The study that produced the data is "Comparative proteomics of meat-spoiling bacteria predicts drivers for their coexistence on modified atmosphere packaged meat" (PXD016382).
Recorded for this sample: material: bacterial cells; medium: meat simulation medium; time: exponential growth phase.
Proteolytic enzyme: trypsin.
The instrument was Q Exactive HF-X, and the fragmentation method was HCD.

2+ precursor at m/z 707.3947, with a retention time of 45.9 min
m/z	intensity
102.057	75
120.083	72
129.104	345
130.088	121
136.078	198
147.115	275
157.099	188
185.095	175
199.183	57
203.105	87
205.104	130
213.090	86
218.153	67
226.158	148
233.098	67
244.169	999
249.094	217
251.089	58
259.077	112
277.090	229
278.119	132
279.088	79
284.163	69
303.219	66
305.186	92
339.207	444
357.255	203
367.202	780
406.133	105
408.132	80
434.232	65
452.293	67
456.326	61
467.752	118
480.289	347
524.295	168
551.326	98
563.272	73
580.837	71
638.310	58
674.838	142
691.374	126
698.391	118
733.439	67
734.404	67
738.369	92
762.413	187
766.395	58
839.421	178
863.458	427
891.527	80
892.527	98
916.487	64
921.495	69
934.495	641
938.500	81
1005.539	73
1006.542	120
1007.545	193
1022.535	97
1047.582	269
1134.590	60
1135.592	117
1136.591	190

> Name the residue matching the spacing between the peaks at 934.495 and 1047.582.
The spacing comes out at 113.087. That corresponds to leucine or isoleucine (L/I), residue mass 113.084.

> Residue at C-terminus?
The residue is lysine (K).

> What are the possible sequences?
1) [-17.0265]-QAALLATAKEESAK [0.99]

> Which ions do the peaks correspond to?
102.057	imm. E
129.104	y1-H2O
130.088	y1-NH3
147.115	y1
218.153	y2
305.186	y3
339.207	a4
367.202	b4
434.232	y4
452.293	a5
467.752	y9 2+
480.289	b5
524.295	y10 2+
551.326	b6
563.272	y5
580.837	y11 2+
691.374	y6
698.391	p-H2O 2+
762.413	y7
863.458	y8
916.487	y9-H2O
934.495	y9
1047.582	y10
Likely co-fragmented peptide: M[+15.9949]EEDGTFEVLPK, 2+, precursor 705.84. Ions: y2 244.169, b2 277.090, y3 357.255, b3 406.133, y4 456.326, y9 1005.539, y10 1134.590